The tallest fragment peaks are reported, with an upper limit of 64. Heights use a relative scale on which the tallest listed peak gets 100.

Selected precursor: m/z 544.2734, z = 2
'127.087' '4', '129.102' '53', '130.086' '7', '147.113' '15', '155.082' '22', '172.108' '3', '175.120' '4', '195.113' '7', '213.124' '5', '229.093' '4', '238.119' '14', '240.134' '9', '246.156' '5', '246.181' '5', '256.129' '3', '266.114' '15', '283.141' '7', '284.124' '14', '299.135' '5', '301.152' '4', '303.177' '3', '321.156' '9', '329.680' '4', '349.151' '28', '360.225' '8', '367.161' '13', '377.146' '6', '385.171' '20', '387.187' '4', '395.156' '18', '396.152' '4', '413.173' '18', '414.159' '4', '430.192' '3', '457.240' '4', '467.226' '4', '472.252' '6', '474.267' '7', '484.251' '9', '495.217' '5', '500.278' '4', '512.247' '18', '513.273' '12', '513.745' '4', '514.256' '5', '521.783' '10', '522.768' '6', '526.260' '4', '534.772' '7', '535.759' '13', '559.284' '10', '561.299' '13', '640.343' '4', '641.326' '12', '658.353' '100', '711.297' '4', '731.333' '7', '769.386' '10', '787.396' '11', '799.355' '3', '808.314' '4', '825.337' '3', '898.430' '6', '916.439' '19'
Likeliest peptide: [+43.0058]-KEEPSNNVK (prob. 99%)
PTMs: carbamylation on the N-terminus
Elemental formula: C44H74N14O18
Explained intensity: 53%
Backbone bonds with an ion: 8 of 8
Species: Homo sapiens
Order taken from the database: none
Ions assigned: y1-H2O 129.102 | y1-NH3 130.086 | y1 147.113 | b1 172.108 | int. NN 229.093 | y2 246.181 | b2-H2O 283.141 | b2-NH3 284.124 | int. PSN 299.135 | b2 301.152 | y6(2+) 329.680 | y3 360.225 | b3 430.192 | y4-NH3 457.240 | y4 474.267 | int. PSNNV 512.247 | prec-NH3(2+) 535.759 | y5 561.299 | y6-H2O 640.343 | y6-NH3 641.326 | y6 658.353 | b6-NH3 711.297 | y7-H2O 769.386 | y7 787.396 | b7-NH3 825.337 | y8-H2O 898.430 | y8 916.439

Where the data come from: Species of origin: Homo sapiens. Recorded for this sample: clinical group: histologically normal; time: adult; material: monocytes; extract: basic reversed-phase peptide fractionation; method: basic reversed-phase fractionation, LTQ Orbitrap Elite; fraction: 19. The proteins underwent trypsin digestion. Precursors were fragmented using HCD.